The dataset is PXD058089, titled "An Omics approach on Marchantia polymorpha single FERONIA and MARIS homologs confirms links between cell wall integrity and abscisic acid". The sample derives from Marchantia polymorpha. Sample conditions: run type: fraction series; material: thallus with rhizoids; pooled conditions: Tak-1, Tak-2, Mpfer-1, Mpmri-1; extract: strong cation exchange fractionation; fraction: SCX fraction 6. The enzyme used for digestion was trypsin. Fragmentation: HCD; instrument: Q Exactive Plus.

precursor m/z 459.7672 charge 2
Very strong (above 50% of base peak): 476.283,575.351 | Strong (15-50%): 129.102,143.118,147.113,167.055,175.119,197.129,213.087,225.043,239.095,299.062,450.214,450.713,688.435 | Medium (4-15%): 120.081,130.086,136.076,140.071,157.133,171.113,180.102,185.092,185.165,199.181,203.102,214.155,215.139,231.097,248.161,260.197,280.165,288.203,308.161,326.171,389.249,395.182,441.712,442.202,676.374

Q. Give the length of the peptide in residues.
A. A total of 8 residues.

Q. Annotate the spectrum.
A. y(1) +R at 175.119, y(2) +L at 288.203, y(3) +T at 389.249, y(4) +S at 476.283, y(5) +V at 575.351, y(6) +L at 688.435, b(2) +ET at 231.097, b(2)-H2O at 213.087, b(3)-H2O at 326.171, a(2) at 203.102, int TL-H2O at 197.129, int TL at 215.139

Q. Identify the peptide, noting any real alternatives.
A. {"ETLVSTLR": "99%"}

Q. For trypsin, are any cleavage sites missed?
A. No, none.

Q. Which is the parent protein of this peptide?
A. Ribosome assembly factor mrt4 (AXG93_4170s1060, A0A176VNW3), residues 77 to 84.